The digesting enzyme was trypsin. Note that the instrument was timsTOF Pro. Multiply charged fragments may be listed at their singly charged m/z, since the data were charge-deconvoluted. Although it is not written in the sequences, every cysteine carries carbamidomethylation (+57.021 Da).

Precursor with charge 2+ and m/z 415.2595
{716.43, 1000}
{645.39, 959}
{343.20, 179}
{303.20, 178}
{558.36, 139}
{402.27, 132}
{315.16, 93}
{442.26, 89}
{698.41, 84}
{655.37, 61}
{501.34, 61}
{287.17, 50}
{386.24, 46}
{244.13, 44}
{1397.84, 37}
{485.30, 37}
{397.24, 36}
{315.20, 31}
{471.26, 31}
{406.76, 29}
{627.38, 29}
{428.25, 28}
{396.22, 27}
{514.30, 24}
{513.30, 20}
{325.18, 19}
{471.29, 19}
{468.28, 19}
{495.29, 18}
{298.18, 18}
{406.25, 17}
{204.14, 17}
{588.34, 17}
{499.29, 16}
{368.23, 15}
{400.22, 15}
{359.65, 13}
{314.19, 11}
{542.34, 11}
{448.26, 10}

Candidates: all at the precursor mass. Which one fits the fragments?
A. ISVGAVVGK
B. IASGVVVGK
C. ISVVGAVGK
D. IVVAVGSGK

IASGVVVGK, choice B. Number of matched b and y ions: 6 for A, 8 for B, 4 for C and 2 for D.

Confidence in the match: secure
Labelled peaks:
mz,ion
204.14,y2
303.20,y3
402.27,y4
501.34,y5
558.36,y6
645.39,y7
716.43,y8
428.25,b5
627.38,y7-H2O
314.19,y7-H2O^2+
698.41,y8-H2O
406.25,parent-H2O^2+
244.13,int(SGV)
315.16,int(ASGV)
343.20,int(SGVV)